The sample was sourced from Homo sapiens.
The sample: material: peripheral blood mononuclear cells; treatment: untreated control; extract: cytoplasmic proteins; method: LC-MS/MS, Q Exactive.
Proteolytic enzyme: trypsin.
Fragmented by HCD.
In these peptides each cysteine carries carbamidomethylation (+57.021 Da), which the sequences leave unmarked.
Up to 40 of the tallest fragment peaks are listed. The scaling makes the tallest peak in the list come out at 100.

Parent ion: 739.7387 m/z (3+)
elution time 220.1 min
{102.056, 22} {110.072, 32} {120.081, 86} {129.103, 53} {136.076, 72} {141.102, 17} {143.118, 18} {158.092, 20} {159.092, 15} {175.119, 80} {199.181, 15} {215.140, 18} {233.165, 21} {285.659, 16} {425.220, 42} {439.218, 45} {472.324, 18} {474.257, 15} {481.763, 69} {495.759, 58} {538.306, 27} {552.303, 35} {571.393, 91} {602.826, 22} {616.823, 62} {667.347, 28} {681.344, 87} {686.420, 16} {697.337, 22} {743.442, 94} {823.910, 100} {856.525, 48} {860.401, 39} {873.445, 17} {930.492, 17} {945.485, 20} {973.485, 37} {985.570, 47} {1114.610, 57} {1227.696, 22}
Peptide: RRQESGYLIEEIGDVLLAR 0.99
PTMs: none
Theoretical neutral mass: 2216.1913 Da
Protein: Rho guanine nucleotide exchange factor 1 (ARHGEF1, Q92888)
Position in protein: 481-499
Organism: Homo sapiens
Residues whose order the peaks leave open: R1-E4, S5-Y7, L16-A18
Peak identities:
| m/z | ion |
|---|---|
| 102.056 | imm(E) |
| 136.076 | imm(Y) |
| 158.092 | y1-NH3 |
| 175.119 | y1 |
| 285.659 | b4(2+) |
| 439.218 | b7(2+) |
| 472.324 | y4 |
| 495.759 | b8(2+) |
| 552.303 | b9(2+) |
| 571.393 | y5 |
| 616.823 | b10(2+) |
| 681.344 | b11(2+) |
| 686.420 | y6 |
| 697.337 | b6-NH3 |
| 743.442 | y7 |
| 823.910 | b14(2+) |
| 856.525 | y8 |
| 860.401 | b7-NH3 |
| 873.445 | b15(2+) |
| 973.485 | b8-NH3 |
| 985.570 | y9 |
| 1114.610 | y10 |
| 1227.696 | y11 |